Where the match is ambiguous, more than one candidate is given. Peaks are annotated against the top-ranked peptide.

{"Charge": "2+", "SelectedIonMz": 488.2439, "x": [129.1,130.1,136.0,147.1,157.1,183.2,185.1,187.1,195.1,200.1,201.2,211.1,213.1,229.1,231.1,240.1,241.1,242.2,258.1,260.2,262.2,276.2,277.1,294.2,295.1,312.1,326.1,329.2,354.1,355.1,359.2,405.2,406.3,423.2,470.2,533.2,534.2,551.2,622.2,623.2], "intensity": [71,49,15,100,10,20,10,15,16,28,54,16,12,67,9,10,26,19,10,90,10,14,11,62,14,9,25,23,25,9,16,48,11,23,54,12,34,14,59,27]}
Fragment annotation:
129.1  y1-H2O
147.1  y1
213.1  a2
241.1  b2
276.2  y2-H2O or y4^2
294.2  y2
326.1  a3
354.1  b3
405.2  y3-H2O
406.3  y3-H2O 13C
423.2  y3
533.2  y4-H2O
551.2  y4
622.2  y5
623.2  y5 13C
Peptide: [Ammonia-loss]-QEIAQEFK [99%]
Precursor error: +2.4 ppm
Backbone bonds with an ion: 6 of 7
Protein: Annexin A5 (Anxa5, P48036)
Observed mass: 974.473 Da
Residues whose order the peaks leave open: Q1-E2

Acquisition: The biological source of the sample is Mus musculus. Sample details: material: spinal cord lysate; extract: SDS-PAGE gel slice, in-gel trypsin digest. Spectra were acquired on Orbitrap Fusion Lumos. Expect fragment mass errors of up to 0.5 m/z.